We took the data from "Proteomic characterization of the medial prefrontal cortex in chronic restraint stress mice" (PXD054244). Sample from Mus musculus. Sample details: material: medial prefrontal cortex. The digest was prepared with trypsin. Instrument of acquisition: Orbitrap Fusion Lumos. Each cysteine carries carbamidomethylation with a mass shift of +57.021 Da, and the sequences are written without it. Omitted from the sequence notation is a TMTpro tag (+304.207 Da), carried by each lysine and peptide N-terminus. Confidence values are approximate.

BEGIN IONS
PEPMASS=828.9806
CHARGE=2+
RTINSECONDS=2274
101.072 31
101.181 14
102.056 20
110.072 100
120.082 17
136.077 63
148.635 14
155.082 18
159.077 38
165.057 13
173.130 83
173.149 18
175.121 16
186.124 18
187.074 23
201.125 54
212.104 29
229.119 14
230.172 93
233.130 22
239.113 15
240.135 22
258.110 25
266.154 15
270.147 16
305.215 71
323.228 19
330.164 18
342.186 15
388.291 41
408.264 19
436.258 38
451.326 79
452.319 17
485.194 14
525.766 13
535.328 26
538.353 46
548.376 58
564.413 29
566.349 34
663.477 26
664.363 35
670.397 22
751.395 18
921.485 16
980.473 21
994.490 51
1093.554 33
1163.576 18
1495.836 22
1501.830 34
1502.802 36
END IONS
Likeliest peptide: MVESQDVKI, probability 99%
Chemical formula: C60[13C]14H127N13[15N]4O22S | Explained intensity: 24% | Bonds covered: 6 of 8 | Source protein: Bone morphogenetic protein receptor type-1A (Bmpr1a, P36895) | Species: Mus musculus | Residues the ladder does not order: Q5-D6, K8-I9
Labelled peaks:
* 101.072 = Q immonium
* 102.056 = E immonium
* 305.215 = whole tag
* 408.264 = a1
* 436.258 = b1
* 535.328 = b2
* 564.413 = y2
* 663.477 = y3
* 664.363 = b3
* 751.395 = b4
* 994.490 = b6
* 1093.554 = b7